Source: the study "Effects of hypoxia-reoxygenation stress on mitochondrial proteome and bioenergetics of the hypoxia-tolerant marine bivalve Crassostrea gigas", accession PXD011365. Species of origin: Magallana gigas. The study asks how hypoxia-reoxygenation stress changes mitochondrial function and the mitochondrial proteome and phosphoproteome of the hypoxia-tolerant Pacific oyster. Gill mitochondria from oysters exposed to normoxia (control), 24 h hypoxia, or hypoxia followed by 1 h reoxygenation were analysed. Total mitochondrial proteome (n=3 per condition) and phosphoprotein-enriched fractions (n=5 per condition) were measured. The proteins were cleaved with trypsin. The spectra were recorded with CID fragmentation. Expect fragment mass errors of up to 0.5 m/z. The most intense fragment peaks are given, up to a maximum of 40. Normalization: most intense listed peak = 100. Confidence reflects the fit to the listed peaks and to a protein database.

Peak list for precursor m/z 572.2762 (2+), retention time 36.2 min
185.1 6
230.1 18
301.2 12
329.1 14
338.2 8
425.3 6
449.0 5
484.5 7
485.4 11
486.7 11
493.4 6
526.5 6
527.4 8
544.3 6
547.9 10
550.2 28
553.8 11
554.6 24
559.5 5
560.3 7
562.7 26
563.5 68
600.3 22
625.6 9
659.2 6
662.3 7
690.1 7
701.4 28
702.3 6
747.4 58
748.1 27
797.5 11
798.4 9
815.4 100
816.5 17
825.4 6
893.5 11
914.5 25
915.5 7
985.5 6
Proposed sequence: TGAVNTDFYR (near certain)
PTMs: none
Backbone bonds with an ion: 7 of 9
Stretches of unproven order: T1-G2, Y9-R10
Peak assignments:
815.4	y6
563.5	parent-H2O^2
701.4	y5
914.5	y7
600.3	y4
230.1	b3
816.5	y6 13C
329.1	b4
301.2	a4
485.4	y3
797.5	y6-H2O
527.4	b6-NH3
338.2	y2
915.5	y7 13C
985.5	y8
425.3	b5-H2O
702.3	y5 13C
544.3	b6
659.2	b7
493.4	y8^2